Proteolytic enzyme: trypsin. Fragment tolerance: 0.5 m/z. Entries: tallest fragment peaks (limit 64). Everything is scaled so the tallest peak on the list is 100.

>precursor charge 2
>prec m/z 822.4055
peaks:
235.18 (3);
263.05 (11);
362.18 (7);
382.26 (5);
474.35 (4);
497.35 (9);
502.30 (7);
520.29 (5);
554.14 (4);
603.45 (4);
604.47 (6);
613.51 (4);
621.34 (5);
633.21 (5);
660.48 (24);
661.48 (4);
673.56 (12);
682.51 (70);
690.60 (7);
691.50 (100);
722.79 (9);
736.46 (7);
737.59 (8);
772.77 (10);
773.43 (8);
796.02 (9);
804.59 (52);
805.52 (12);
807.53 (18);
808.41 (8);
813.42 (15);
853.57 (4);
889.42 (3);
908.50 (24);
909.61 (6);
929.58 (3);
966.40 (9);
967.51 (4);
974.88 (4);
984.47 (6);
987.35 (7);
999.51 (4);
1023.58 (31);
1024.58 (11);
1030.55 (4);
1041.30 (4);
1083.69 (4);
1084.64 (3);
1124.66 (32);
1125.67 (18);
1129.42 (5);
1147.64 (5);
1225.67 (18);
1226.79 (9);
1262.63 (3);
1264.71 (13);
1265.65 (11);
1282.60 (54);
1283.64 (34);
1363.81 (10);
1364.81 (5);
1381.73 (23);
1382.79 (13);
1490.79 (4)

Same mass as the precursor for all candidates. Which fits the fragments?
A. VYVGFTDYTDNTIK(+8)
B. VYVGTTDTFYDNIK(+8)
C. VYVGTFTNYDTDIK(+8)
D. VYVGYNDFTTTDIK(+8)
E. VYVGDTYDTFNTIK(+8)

B (VYVGTTDTFYDNIK(+8)).

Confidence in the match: firm, 99%
Annotation: 382.26 (y3 +NIK(+8)), 497.35 (y4 +D), 660.48 (y5 +Y), 807.53 (y6 +F), 908.50 (y7 +T), 1023.58 (y8 +D), 1124.66 (y9 +T), 1225.67 (y10 +T), 613.51 (y10^2), 1282.60 (y11 +G), 1381.73 (y12 +V), 691.50 (y12^2), 263.05 (b2 +VY), 362.18 (b3 +V), 520.29 (b5 +GT), 621.34 (b6 +T), 736.46 (b7 +D), 984.47 (b9 +TF), 1147.64 (b10 +Y), 1262.63 (b11 +D), 1264.71 (y11-H2O), 1363.81 (y12-H2O), 682.51 (y12-H2O^2), 502.30 (b5-H2O), 603.45 (b6-H2O), 966.40 (b9-H2O), 235.18 (a2), 813.42 (prec-H2O^2), 661.48 (y5 isotope), 808.41 (y6 isotope), 909.61 (y7 isotope), 967.51 (b9-H2O isotope), 1024.58 (y8 isotope), 1125.67 (y9 isotope), 1226.79 (y10 isotope), 1283.64 (y11 isotope), 1382.79 (y12 isotope)